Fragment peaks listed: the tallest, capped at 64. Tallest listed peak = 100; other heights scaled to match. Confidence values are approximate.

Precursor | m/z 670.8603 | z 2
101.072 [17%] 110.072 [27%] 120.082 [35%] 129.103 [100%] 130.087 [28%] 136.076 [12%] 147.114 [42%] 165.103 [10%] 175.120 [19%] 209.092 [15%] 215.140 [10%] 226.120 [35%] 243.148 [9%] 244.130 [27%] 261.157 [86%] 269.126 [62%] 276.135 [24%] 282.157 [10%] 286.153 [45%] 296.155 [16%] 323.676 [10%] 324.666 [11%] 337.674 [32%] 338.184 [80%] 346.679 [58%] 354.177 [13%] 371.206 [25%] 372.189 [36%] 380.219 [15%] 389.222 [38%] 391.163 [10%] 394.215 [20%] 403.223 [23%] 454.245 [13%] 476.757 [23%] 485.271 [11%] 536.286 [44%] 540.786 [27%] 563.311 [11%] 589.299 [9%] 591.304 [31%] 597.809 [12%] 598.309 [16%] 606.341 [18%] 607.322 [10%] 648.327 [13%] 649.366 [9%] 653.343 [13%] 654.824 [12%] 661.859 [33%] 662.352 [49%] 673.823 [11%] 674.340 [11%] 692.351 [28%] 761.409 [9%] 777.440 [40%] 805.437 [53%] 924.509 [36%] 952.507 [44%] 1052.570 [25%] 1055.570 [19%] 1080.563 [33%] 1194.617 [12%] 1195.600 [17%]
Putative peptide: ERPAHTIFQNK
Probability correct: 0.99
Could also be: none close
Mass error: +4.7 ppm
Share of listed intensity explained: 80%
Bonds covered: 9 of 10
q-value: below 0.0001
Taxon: Candida albicans
Neutral mass: 1339.706 Da
Order taken from the database: P3-A4
Fragment assignments:
| m/z | ion |
|---|---|
| 101.072 | immonium Q |
| 110.072 | immonium H |
| 120.082 | immonium F |
| 129.103 | y1-H2O |
| 130.087 | y1-NH3 |
| 147.114 | y1 |
| 215.140 | int TI |
| 243.148 | y2-H2O |
| 244.130 | y2-NH3 |
| 261.157 | y2 |
| 269.126 | b2-NH3 |
| 276.135 | int FQ |
| 286.153 | b2 |
| 296.155 | b5^2 |
| 337.674 | b6-H2O^2 |
| 346.679 | b6^2 |
| 371.206 | y3-H2O |
| 372.189 | y3-NH3 |
| 389.222 | int IFQ |
| 394.215 | b7-H2O^2 |
| 403.223 | b7^2 |
| 454.245 | b4 |
| 476.757 | b8^2 |
| 536.286 | y4 |
| 540.786 | b9^2 |
| 563.311 | a5 |
| 589.299 | b10-NH3^2 |
| 591.304 | b5 |
| 597.809 | b10^2 |
| 598.309 | b10^2 isotope |
| 606.341 | y10^2 |
| 649.366 | y5 |
| 661.859 | precursor-H2O^2 |
| 662.352 | precursor-NH3^2 |
| 674.340 | b6-H2O |
| 692.351 | b6 |
| 777.440 | a7 |
| 805.437 | b7 |
| 924.509 | a8 |
| 952.507 | b8 |
| 1052.570 | a9 |
| 1055.570 | y9 |
| 1080.563 | b9 |
| 1194.617 | b10 |

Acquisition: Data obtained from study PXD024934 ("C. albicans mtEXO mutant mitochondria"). Biological source: Candida albicans. The sample: material: isolated mitochondria; extract: FASP trypsin digest. Digestion of the proteins employed trypsin. Data were collected with HCD fragmentation on LTQ Orbitrap Elite.